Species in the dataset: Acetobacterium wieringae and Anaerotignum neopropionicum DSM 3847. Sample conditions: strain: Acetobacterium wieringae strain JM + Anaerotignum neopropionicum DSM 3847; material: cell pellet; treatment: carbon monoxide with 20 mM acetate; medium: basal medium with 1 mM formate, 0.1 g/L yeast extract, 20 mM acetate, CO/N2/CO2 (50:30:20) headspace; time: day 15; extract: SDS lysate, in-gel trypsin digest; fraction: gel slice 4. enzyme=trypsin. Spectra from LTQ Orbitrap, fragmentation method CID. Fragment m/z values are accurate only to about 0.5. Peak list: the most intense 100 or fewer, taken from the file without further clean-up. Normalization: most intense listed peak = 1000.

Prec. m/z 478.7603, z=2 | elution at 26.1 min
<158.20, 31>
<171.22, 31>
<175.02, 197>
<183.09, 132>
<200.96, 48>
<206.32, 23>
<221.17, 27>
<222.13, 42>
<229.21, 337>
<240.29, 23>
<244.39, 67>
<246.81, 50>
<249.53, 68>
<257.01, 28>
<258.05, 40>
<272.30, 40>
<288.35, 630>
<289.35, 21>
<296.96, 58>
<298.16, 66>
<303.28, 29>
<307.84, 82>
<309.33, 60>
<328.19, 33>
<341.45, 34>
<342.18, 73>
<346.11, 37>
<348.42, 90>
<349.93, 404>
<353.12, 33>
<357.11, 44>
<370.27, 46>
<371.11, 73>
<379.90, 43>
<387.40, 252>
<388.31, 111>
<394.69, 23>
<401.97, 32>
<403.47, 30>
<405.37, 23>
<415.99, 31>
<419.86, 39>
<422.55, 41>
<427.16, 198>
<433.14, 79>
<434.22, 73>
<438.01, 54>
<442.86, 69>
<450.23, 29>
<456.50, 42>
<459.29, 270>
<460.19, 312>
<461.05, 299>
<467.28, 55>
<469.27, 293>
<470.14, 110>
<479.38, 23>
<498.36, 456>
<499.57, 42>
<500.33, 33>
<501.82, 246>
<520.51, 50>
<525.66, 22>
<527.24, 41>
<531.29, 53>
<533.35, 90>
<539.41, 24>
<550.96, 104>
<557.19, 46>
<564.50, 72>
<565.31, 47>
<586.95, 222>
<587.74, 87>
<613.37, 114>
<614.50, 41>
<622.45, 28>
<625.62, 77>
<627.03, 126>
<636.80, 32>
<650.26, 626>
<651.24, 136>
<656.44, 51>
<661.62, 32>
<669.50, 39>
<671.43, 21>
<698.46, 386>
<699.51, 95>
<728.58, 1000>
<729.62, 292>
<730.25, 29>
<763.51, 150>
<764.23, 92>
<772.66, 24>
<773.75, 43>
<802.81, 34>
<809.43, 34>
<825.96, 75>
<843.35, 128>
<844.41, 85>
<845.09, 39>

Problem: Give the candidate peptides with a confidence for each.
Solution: IDDDPILR (98%)

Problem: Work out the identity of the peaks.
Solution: 728.58 y6; 288.35 y2; 498.36 y4; 229.21 b2; 729.62 y6 isotope; 459.29 b4; 175.02 y1; 843.35 y7; 613.37 y5; 844.41 y7 isotope; 614.50 y5 isotope; 669.50 b6